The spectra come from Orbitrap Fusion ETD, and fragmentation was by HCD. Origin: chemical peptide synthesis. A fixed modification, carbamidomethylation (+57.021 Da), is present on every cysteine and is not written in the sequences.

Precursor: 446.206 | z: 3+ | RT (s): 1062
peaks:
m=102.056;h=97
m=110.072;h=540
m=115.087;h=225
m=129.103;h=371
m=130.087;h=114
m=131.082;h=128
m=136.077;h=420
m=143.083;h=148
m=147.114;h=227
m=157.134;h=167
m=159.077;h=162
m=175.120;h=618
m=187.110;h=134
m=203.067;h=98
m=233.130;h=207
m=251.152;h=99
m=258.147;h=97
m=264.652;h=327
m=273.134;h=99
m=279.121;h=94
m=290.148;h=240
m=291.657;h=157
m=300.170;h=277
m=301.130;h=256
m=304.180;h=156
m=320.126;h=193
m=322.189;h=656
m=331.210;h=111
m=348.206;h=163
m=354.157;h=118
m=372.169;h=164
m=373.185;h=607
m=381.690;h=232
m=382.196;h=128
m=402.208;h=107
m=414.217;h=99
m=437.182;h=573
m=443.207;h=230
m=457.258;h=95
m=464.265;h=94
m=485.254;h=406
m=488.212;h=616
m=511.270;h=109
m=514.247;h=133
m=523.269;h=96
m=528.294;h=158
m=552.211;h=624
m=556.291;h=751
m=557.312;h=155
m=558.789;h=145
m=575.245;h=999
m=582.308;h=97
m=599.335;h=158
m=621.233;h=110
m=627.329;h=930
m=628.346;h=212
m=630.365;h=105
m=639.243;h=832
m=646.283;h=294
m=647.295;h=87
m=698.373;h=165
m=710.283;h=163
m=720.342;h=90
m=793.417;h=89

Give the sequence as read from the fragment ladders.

With m/z 446.206 and charge 3+, the precursor has a neutral mass of 1335.596 Da.

y fragments, read from the C-terminus, starting with one water and one proton (19.018):
y1 175.120: +156.102 = R
y2 290.148: +115.028 = D
y3 437.182: +147.034 = M(+15.99)
y4 552.211: +115.029 = D
y5 639.243: +87.032 = S
y6 710.283: +71.040 = A
Delta mass, final y ion to intact peptide (MH+): 626.32 = unidentified residues

b series, N-terminal residue first, counted from a proton (1.007):
b? 322.189: +321.182 = unidentified residues
b? 485.254: +163.065 = Y
b? 556.291: +71.037 = A
b? 627.329: +71.038 = A
b? 698.373: +71.044 = A

That gives <gap 321.182>YAAASDM(ox)DR; these steps do not settle the rest.

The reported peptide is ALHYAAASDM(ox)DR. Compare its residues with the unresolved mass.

321.182 = ALH (calculated 321.180)
Its calculated mass is 1335.588 Da, and the precursor gives 1335.596.

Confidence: 99%
Ion assignments: immonium H = 110.07; internal-AA-CO = 115.09; internal-AS-CO = 131.08; immonium Y = 136.08; internal-AA = 143.08; a2 = 157.13; internal-AS = 159.08; y1 = 175.12; internal-SD = 203.07; internal-LH = 251.15; internal-HY-CO = 273.13; y2 = 290.15; internal-HY = 301.13; b3-H2O = 304.18; y5++ = 320.13; b3 = 322.19; internal-HYA = 372.17; y3-CH4SO = 373.19; internal-LHY = 414.22; y3 = 437.18; internal-HYAA = 443.21; a4 = 457.26; b4 = 485.25; y4-CH4SO = 488.21; a5 = 528.29; y4 = 552.21; b5 = 556.29; y5-CH4SO = 575.25; a6 = 599.34; y5-H2O = 621.23; b6 = 627.33; y5 = 639.24; y6-CH4SO = 646.28; y6-CH4SO isotope = 647.30; b7 = 698.37; y6 = 710.28